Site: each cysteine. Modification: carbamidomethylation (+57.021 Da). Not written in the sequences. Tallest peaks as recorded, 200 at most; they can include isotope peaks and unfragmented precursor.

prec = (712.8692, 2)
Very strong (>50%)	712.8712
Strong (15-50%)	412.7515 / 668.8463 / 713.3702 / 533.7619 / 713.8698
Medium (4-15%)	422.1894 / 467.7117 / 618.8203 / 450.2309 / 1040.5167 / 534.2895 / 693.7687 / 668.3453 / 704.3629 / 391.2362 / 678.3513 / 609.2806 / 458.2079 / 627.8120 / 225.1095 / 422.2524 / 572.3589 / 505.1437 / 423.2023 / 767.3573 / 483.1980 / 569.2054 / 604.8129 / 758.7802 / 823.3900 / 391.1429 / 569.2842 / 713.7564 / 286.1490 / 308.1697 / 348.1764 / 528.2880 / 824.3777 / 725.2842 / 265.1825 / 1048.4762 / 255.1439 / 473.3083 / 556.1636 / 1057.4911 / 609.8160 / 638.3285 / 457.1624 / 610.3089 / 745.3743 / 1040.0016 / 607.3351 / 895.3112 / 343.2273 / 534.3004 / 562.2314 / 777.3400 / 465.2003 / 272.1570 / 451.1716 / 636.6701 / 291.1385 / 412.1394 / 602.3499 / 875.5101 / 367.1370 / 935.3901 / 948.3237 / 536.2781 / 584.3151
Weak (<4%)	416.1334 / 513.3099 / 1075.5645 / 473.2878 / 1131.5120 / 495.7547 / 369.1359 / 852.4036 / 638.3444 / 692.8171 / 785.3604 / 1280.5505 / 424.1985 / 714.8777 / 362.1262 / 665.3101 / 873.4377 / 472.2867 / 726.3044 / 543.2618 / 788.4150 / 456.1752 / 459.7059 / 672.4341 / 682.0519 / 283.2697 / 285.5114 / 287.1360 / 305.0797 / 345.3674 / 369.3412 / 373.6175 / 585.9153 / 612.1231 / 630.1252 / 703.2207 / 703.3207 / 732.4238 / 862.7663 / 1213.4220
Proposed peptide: GLHDITGEEGKVVA
Reliability: 0.99
Mods: none
Mass error: -4.8 ppm
Intensity explained: 33%
Backbone bonds with an ion: 10 of 13
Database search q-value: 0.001
Protein match: ribulose-bisphosphate carboxylase (rbcL, D9J1X1)
Position in protein: 537-550
Neutral mass: 1423.724 Da
Stretches of unproven order: G1-L2, G7-E8, G10-K11
Peak annotations:
| m/z | ion |
|---|---|
| 308.1697 | b3 |
| 423.2023 | b4 |
| 467.7117 | b9-H2O^2+ |
| 473.3083 | y5 |
| 536.2781 | b5 |
| 569.2842 | b11^2+ |
| 602.3499 | y6 |
| 609.8160 | b12-H2O^2+ |
| 610.3089 | b12-NH3^2+ |
| 618.8203 | b12^2+ |
| 627.8120 | y12^2+ |
| 668.3453 | b13^2+ |
| 704.3629 | precursor-NH3^2+ |
| 712.8712 | precursor^2+ |
| 713.3702 | precursor^2+ isotope |
| 713.8698 | precursor^2+ 2nd isotope |
| 788.4150 | y8 |
| 823.3900 | b8 |

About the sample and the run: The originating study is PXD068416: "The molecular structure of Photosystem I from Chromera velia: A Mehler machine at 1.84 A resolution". organism=Chromera velia. Recorded for this sample: extract: in-gel tryptic digest. Protein cleavage by trypsin. Recorded on timsTOF SCP.